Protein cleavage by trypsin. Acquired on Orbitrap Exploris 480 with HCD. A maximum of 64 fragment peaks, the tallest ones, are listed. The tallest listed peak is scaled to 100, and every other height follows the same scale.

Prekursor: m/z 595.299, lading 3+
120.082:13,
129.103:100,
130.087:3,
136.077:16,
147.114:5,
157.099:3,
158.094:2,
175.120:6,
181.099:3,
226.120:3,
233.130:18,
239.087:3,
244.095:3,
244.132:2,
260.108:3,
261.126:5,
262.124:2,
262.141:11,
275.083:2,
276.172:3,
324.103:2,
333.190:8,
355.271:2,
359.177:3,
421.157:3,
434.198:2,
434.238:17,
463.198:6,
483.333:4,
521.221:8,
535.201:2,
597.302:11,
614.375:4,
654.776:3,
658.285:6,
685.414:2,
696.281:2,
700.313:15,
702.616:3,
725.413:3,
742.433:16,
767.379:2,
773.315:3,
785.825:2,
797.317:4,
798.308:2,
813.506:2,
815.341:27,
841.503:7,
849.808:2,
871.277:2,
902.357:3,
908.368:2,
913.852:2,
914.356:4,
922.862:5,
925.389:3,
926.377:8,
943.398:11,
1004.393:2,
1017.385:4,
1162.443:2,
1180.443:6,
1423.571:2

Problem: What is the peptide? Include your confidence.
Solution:
1) KLLQMAGVQDCYTSAR 0.99

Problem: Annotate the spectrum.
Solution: 129.103 (internal GV-CO), 136.077 (imm(Y)), 157.099 (internal GV), 158.094 (y1-NH3), 175.120 (y1), 244.095 (internal QD), 260.108 (internal QM), 333.190 (y3), 355.271 (b3), 359.177 (internal MAGV), 434.238 (y4), 463.198 (y8-H2O++), 483.333 (b4), 597.302 (y5), 614.375 (b5), 685.414 (b6), 700.313 (y6), 725.413 (b7-NH3), 742.433 (b7), 798.308 (y7-NH3), 813.506 (a8), 815.341 (y7), 841.503 (b8), 925.389 (y8-H2O), 926.377 (y8-NH3), 943.398 (y8)

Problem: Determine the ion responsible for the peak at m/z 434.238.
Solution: The peak at m/z 434.238 is assigned to y4, which represents the last 4 residues (TSAR), charge 1+.

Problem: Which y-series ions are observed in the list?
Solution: y1, y3, y4, y5, y6, y7 and y8.

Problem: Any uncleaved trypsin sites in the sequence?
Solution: 1 found, after K1.

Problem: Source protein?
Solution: Small ribosomal subunit protein uS5 (LOC113507345, A0A7E5WYR8), residues 202 to 217.